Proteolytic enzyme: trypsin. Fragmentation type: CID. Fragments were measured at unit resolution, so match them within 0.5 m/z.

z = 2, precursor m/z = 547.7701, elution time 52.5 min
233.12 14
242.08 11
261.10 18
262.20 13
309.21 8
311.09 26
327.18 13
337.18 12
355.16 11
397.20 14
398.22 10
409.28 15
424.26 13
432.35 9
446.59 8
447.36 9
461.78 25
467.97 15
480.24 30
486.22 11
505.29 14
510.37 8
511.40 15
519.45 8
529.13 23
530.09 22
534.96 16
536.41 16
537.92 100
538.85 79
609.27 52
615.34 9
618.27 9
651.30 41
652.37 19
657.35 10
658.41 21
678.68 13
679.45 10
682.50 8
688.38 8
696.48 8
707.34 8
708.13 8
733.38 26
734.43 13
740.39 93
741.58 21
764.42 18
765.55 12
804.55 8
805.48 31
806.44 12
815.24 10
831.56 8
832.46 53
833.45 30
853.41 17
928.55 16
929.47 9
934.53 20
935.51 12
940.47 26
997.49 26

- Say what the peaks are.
  y2 +SR 262.20
y3 +F 409.28
y4 +A 480.24
y5 +E 609.27
y6 +M 740.39
y7 +I 853.41
y8 +S 940.47
y9 +G 997.49
b3 +PGS 242.08
b4 +I 355.16
b5 +M 486.22
b6 +E 615.34
b4-H2O 337.18
a4 327.18
y6 iso1 741.58

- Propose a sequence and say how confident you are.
  PGSIMEAFSR (confident)

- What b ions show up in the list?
  b3, b4, b5 and b6.

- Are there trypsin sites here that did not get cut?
  No site was missed.